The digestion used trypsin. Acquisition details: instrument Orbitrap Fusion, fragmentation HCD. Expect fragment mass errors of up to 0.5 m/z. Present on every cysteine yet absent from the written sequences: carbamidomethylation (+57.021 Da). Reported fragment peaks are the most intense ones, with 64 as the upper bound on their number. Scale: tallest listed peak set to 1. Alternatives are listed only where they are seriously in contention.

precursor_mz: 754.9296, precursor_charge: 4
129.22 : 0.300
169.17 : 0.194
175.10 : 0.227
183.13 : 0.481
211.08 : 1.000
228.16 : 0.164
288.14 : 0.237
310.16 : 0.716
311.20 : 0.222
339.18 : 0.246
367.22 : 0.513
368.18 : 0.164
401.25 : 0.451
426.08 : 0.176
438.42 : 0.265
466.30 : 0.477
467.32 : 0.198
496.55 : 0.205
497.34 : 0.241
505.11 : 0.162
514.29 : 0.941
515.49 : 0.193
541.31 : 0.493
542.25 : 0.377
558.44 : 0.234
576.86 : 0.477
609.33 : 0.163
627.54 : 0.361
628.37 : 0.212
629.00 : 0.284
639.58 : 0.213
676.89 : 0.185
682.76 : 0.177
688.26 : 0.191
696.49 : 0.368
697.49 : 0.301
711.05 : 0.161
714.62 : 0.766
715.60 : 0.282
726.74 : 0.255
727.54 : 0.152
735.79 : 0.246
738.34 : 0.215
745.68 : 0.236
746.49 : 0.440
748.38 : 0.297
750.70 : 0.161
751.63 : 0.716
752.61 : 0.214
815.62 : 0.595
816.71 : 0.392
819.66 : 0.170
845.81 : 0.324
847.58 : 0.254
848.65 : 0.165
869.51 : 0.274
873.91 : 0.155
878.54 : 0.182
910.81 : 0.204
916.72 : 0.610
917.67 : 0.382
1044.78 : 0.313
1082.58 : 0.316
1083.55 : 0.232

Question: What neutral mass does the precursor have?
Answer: Using (m/z − 1.00728) × 4, the mass is 3015.689 Da.

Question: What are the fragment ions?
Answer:
175.10: y1
288.14: y2
401.25: y3
514.29: y4
627.54: y5
714.62: y6
815.62: y7
916.72: y8
1044.78: y9
558.44: y10^2+
735.79: y14^2+
751.63: y21^3+
367.22: b4
466.30: b5
497.34: y4-NH3
129.22: a2
438.42: a5 or b9-H2O^2+
750.70: parent-H2O^4+
368.18: b4 iso1
467.32: b5 iso1
715.60: y6 iso1
816.71: y7 iso1
917.67: y8 iso1

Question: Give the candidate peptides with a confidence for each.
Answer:
* GVPLVPSDKLPIDTDPVTGAQTTSILLLR (99%)

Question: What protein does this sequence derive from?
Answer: Cyclic nucleotide-binding protein (BK022_21830, A0A1S1P1D7), residues 365 to 393 (other genes whose proteins hold it: 1).